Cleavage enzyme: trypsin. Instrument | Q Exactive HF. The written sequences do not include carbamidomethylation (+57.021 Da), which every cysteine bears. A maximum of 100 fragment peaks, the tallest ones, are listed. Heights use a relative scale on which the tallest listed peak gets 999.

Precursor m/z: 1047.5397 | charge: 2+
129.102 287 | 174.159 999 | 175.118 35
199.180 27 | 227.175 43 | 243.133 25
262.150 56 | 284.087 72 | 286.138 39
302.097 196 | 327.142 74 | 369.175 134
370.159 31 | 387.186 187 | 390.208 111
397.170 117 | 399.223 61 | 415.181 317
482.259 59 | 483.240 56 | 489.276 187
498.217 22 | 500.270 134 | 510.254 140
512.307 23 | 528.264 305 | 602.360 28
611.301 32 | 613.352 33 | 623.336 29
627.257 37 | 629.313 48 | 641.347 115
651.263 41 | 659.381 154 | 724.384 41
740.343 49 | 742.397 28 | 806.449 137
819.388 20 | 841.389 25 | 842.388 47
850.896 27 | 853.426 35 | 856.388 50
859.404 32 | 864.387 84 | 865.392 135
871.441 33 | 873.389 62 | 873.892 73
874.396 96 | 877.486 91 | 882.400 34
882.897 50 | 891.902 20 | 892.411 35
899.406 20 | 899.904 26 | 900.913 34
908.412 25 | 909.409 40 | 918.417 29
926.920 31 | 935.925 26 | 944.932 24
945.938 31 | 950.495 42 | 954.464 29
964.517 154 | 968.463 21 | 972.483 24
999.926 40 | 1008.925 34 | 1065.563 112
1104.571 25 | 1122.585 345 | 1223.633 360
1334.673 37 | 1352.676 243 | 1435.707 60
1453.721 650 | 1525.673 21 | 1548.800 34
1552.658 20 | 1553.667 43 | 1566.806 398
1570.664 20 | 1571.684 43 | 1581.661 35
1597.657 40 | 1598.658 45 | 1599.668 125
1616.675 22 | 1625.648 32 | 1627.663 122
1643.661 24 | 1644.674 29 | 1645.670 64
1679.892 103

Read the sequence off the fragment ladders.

In neutral form, the 2+ precursor at m/z 1047.5397 has a mass of 2093.065 Da.

y ladder (C-terminus first), start = water + proton (19.018):
y1 175.118: +156.100 = R
y2 262.150: +87.032 = S
y3 390.208: +128.058 = Q
y4 489.276: +99.068 = V
y5 602.360: +113.084 = L/I
y6 659.381: +57.021 = G
y7 806.449: +147.068 = F
y8 877.486: +71.037 = A
y9 964.517: +87.031 = S
y10 1065.563: +101.046 = T
y11 1122.585: +57.022 = G
y12 1223.633: +101.048 = T
y13 1352.676: +129.043 = E
y14 1453.721: +101.045 = T
y15 1566.806: +113.085 = L/I
y16 1679.892: +113.086 = L/I
From: last y ion; to: whole peptide (MH+); difference: 414.18 = unidentified residues

We read the b series from the N-terminus, starting from a proton (1.007):
b? 302.097: +301.090 = perhaps D + W (order unknown)
b? 415.181: +113.084 = L/I
b? 528.264: +113.083 = L/I
b? 641.347: +113.083 = L/I
b? 742.397: +101.050 = T
b? 871.441: +129.044 = E
b? 972.483: +101.042 = T

What the steps support is [301.090]LLLTETGTSAFGLVQSR; they leave the rest open. Read L as L or I.

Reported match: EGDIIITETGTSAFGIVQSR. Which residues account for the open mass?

EGD accounts for the 301.090 gap (calc. 301.091).
Total: 2093.064 Da calculated, 2093.065 Da from the precursor.

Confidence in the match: 99%
Peak identities:
175.12 y1
199.18 int II-CO
227.18 int II
262.15 y2
284.09 b3-H2O
286.14 int GDI
302.10 b3
387.19 a4
390.21 y3
397.17 b4-H2O
399.22 int GDII
415.18 b4
489.28 y4
500.27 a5
510.25 b5-H2O
528.26 b5
602.36 y5
613.35 a6
623.34 b6-H2O
641.35 b6
659.38 y6
724.38 b7-H2O
742.40 b7
806.45 y7
853.43 b8-H2O
871.44 b8
877.49 y8
964.52 y9
972.48 b9
1065.56 y10
1104.57 y11-H2O
1122.59 y11
1223.63 y12
1334.67 y13-H2O
1352.68 y13
1453.72 y14
1548.80 y15-H2O
1566.81 y15
1679.89 y16